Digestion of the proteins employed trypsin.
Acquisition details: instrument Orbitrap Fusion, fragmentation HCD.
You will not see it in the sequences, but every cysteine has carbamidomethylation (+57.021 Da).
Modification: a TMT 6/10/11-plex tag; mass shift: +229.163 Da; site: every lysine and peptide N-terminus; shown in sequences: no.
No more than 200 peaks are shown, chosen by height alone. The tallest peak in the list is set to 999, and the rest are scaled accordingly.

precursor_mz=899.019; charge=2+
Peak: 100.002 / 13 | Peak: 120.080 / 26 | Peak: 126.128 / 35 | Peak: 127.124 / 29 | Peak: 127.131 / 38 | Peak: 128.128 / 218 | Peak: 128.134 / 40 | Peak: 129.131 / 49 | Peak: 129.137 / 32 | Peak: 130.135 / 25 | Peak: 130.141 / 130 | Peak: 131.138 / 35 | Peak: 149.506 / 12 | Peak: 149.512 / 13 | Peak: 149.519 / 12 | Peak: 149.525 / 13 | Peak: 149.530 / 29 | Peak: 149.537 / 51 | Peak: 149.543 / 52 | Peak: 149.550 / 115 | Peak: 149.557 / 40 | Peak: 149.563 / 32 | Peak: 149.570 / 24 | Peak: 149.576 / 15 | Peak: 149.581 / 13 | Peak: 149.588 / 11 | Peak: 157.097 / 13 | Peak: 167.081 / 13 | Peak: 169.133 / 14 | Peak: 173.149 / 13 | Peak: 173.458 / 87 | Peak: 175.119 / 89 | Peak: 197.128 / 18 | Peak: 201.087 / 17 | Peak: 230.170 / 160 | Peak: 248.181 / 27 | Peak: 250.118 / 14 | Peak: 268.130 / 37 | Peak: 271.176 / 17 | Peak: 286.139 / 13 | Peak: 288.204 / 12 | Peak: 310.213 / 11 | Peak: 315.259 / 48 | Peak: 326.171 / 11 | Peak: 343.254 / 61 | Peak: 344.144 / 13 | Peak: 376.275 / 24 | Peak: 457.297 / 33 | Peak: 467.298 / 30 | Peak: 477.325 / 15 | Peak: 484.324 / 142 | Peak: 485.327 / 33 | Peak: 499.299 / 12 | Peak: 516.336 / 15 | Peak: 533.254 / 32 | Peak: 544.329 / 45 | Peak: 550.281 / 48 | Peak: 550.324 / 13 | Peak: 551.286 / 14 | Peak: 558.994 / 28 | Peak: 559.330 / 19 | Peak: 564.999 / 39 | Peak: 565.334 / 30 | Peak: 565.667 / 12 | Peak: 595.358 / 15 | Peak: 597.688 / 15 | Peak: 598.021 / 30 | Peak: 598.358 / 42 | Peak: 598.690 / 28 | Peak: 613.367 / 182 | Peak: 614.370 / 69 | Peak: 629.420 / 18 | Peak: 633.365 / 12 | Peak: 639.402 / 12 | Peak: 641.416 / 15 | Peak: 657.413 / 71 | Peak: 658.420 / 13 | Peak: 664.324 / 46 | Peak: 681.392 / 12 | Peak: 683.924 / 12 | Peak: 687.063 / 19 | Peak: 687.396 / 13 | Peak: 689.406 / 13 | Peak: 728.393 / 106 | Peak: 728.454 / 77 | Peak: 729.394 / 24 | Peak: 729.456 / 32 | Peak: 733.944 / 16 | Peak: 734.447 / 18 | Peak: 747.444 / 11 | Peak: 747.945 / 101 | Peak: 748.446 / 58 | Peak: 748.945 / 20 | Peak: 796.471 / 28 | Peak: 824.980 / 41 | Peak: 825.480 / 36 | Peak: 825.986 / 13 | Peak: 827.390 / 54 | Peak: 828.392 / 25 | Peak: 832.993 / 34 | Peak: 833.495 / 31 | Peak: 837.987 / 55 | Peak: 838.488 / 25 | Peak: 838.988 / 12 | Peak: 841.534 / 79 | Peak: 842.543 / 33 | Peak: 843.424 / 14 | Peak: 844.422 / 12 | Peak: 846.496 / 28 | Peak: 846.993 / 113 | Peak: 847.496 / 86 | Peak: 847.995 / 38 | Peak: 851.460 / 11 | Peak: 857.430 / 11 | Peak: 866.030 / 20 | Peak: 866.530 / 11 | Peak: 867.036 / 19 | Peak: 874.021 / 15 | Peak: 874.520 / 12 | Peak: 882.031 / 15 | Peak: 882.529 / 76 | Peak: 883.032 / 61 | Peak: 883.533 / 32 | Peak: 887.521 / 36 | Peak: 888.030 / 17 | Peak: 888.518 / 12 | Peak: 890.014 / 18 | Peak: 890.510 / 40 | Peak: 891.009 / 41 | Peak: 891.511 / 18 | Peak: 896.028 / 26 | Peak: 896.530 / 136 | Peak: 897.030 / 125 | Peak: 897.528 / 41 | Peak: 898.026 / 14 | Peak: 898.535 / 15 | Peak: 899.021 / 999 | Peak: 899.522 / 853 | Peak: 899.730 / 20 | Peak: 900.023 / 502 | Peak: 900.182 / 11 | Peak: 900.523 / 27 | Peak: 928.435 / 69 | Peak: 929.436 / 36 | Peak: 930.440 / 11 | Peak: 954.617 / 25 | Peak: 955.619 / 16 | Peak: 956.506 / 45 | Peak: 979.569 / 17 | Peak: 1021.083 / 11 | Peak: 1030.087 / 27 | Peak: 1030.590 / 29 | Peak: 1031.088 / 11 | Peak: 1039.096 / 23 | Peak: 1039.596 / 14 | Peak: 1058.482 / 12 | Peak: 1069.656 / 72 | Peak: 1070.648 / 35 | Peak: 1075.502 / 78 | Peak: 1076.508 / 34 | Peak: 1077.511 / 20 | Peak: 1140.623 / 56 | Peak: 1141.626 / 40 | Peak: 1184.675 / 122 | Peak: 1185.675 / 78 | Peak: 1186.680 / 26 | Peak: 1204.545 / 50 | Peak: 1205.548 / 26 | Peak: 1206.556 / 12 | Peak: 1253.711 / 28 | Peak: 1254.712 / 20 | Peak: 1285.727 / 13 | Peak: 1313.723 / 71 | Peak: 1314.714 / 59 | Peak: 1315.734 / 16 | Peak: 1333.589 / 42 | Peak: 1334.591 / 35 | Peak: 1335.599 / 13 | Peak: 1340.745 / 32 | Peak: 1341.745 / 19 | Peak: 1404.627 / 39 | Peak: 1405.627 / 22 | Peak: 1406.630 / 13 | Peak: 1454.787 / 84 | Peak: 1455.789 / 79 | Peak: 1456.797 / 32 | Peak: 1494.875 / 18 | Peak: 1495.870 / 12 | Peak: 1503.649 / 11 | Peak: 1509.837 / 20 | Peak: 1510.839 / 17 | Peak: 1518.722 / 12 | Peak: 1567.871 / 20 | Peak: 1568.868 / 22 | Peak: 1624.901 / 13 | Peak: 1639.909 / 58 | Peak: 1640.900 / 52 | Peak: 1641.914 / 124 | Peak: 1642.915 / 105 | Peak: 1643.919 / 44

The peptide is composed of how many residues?
The peptide is 14 residues long.

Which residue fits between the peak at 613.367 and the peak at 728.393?
The gap equals 115.026 and corresponds to aspartate (D), which has a residue mass of 115.027.

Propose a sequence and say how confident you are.
INSLAILDDEPVIR
Estimated confidence: 99%
Other candidates: none

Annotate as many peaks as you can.
899.021 -> prec++, 899.522 -> prec++ M+1, 900.023 -> prec++ M+2, 128.128 -> reporter, 613.367 -> y5+, 230.170 -> whole tag, 484.324 -> y4+, 130.141 -> reporter, 1184.675 -> b9+, 728.393 -> y6+, 175.119 -> y1+, 1454.787 -> y13+, 841.534 -> b6+, 1455.789 -> y13+ M+1, 1185.675 -> b9+ M+1, 728.454 -> b5+, 657.413 -> b4+, 1313.723 -> b10+, 614.370 -> y5+ M+1, 343.254 -> b1+, 1140.623 -> y10+, 129.131 -> reporter, 315.259 -> a1+, 544.329 -> b3+, 956.506 -> y8+, 891.009 -> prec-NH3++ M+1, 890.510 -> prec-NH3++, 1141.626 -> y10+ M+1, 128.134 -> reporter, 127.131 -> reporter, 126.128 -> reporter, 131.138 -> reporter, 457.297 -> b2+, 842.543 -> b6+ M+1, 485.327 -> y4+ M+1, 1456.797 -> y13+ M+2, 729.456 -> b5+ M+1, 1340.745 -> y12+, 129.137 -> reporter, 467.298 -> y4-NH3+, 127.124 -> reporter, 1253.711 -> y11+, 900.523 -> prec++ M+3, 1186.680 -> b9+ M+2, 954.617 -> b7+, 130.135 -> reporter, 729.394 -> y6+ M+1, 1254.712 -> y11+ M+1, 1509.837 -> b12+, 1341.745 -> y12+ M+1, 890.014 -> prec-H2O++, 891.511 -> prec-NH3++ M+2, 629.420 -> a4+, 1510.839 -> b12+ M+1, 271.176 -> y2-NH3+, 955.619 -> b7+ M+1, 516.336 -> a3+, 595.358 -> y5-H2O+, 843.424 -> y7+, 344.144 -> int. LDD, 658.420 -> b4+ M+1, 1285.727 -> a10+, 639.402 -> b4-H2O+, 288.204 -> y2+, 844.422 -> y7+ M+1, 310.213 -> int. PVI, 326.171 -> int. EPV

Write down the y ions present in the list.
y1, y2, y4, y5, y6, y7, y8, y10, y11, y12 and y13.

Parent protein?
Protein-glutamine gamma-glutamyltransferase 4 (TGM4, P49221), residues 549 to 562.